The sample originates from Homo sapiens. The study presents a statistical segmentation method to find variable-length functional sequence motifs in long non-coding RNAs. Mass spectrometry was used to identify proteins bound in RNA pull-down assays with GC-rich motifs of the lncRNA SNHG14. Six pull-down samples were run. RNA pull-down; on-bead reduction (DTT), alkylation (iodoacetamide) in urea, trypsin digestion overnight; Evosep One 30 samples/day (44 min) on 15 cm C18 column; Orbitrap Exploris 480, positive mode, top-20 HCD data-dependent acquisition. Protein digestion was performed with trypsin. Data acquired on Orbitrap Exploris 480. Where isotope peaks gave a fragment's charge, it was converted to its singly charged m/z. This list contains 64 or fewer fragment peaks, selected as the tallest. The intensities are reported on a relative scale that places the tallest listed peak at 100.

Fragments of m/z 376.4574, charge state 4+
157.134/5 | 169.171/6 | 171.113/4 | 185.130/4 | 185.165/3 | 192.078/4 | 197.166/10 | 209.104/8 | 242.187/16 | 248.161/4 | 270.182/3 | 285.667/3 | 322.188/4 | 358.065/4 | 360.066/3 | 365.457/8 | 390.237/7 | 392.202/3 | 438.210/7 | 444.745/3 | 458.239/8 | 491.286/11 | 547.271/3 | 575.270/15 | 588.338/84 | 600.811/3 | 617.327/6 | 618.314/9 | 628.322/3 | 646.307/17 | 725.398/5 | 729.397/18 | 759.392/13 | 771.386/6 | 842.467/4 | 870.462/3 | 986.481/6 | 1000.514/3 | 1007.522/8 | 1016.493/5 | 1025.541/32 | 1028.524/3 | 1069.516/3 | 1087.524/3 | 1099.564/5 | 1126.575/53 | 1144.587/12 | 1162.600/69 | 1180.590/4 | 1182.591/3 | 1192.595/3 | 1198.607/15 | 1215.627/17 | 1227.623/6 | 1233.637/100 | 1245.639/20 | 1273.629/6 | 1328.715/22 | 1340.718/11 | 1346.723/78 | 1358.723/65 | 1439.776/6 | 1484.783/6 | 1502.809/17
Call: (+57.02)-VIAHGKDHPTAATK
Assignment confidence: 0.75
Fragment ions:
1233.637 y12
588.338 y6
1346.723 y13
1162.600 y11
1025.541 y10
1328.715 y13-18
1215.627 y12-18
1502.809 prec
242.187 a2
1144.587 y11-18
491.286 y5
1007.522 y10-18
209.104 internal AH
438.210 internal HGKD
390.237 y4
617.327 y12^2+
157.134 internal IA-28
725.398 y7
248.161 y2
322.188 internal IAH
185.130 internal IA
270.182 b2
285.667 y6-18^2+